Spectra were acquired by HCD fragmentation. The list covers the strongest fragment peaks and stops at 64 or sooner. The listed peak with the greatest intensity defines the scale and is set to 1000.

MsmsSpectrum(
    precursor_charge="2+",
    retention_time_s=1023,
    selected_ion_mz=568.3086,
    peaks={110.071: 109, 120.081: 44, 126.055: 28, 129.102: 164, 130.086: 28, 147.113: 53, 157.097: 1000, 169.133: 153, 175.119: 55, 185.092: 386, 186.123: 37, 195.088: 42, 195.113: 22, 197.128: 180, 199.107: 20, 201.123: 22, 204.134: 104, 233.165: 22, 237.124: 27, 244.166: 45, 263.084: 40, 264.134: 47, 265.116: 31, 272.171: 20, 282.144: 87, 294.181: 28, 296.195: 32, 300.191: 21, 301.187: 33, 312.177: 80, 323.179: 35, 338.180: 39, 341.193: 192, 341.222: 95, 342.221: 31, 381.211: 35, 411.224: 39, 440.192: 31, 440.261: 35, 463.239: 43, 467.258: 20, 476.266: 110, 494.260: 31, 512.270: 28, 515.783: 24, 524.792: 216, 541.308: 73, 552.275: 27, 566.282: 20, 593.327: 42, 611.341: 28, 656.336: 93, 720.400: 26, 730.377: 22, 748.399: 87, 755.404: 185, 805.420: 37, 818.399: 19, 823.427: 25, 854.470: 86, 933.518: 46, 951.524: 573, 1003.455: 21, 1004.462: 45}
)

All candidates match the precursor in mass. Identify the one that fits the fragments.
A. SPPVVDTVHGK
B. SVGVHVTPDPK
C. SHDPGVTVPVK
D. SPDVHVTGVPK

The answer is A, SPPVVDTVHGK. The b and y ions that match come to 14 for A, 3 for B, 2 for C and 6 for D.

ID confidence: near certain
Identified fragments: a2 157.097 | y9 951.524 | b2 185.092 | y10^2+ 524.792 | y3 341.193 | y7 755.404 | internal PV 197.128 | y1-H2O 129.102 | internal PV-CO 169.133 | y9^2+ 476.266 | imm(H) 110.071 | y2 204.134 | y6 656.336 | b3 282.144 | y8 854.470 | y5 541.308 | y1 147.113 | b3-H2O 264.134 | y9-H2O 933.518 | internal HG 195.088 | internal TVH 338.180 | internal PVVD 411.224 | y2-H2O 186.123 | y4 440.261 | b4 381.211 | y3-H2O 323.179 | internal PVV 296.195 | internal PVVDTV 611.341 | y1-NH3 130.086 | internal PPV 294.181 | internal PVVDT 512.270 | y10-H2O^2+ 515.783 | internal PP 195.113 | internal TV 201.123 | y9-H2O^2+ 467.258